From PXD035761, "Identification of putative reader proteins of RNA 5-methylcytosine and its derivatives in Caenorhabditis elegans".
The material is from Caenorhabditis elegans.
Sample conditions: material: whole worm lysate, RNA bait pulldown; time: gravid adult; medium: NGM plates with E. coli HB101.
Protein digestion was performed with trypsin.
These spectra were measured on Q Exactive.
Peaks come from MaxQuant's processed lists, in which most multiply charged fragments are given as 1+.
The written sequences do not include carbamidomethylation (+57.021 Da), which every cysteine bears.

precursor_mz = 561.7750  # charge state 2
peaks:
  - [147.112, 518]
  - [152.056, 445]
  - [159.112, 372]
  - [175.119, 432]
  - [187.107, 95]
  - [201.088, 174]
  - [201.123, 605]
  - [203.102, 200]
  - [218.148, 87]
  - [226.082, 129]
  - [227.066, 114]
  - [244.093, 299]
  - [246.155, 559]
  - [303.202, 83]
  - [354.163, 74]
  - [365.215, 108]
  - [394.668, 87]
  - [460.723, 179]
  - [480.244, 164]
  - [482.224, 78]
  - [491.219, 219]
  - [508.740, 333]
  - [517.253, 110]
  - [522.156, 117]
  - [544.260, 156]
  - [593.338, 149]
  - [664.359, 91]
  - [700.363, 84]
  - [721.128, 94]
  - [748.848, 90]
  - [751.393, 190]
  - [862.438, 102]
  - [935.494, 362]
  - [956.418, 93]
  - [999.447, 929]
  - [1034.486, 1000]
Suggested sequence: DQQSALDFAK
P(correct): 99%
Calculated mass: 1121.5353 Da | Precursor mass error: +0.1 ppm | Matched intensity: 29% | Bonds covered: 8 of 9 | From protein: DNA polymerase delta catalytic subunit (F10C2.4, P90829) | Protein's organism: Caenorhabditis elegans | Stretches of unproven order: D1-Q2
Marked peaks:
147.112,y1
201.123,y2-NH3
218.148,y2
226.082,b2-H2O
227.066,b2-NH3
244.093,b2
365.215,y3
480.244,y4
593.338,y5
664.359,y6
751.393,y7
862.438,y8-NH3